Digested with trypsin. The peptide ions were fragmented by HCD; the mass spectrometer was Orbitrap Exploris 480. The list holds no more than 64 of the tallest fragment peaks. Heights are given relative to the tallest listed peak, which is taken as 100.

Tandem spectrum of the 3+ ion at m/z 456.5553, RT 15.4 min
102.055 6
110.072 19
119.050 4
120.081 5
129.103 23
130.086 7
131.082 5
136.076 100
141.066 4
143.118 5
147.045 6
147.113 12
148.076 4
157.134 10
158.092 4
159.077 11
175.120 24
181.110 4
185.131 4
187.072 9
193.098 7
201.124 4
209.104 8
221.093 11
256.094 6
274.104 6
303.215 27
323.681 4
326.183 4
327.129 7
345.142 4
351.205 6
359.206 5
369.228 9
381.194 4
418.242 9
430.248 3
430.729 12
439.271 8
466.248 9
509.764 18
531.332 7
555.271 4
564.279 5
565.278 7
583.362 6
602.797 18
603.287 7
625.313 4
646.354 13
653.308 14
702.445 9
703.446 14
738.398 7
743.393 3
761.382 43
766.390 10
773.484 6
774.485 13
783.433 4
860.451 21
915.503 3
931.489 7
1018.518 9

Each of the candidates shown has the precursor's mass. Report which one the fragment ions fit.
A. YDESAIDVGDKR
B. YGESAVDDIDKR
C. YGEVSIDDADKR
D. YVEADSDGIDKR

The answer is YGESAVDDIDKR, option B.

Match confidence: 99%
Fragment matches:
Y immonium: 136.076
y6: 761.382
y2: 303.215
y1: 175.120
y7: 860.451
y11 2+: 602.797
y9 2+: 509.764
y5: 646.354
y7 2+: 430.729
b2: 221.093
int SA: 159.077
y3: 418.242
y8 2+: 466.248
int GE: 187.072
y9: 1018.518
a2: 193.098
y4: 531.332
y10-H2O 2+: 565.278
y8: 931.489
int GES: 274.104
E immonium: 102.055
int GES-H2O: 256.094
int SA-CO: 131.082
y6 2+: 381.194
y1-NH3: 158.092
y5 2+: 323.681
int GESA: 345.142
int SA-H2O: 141.066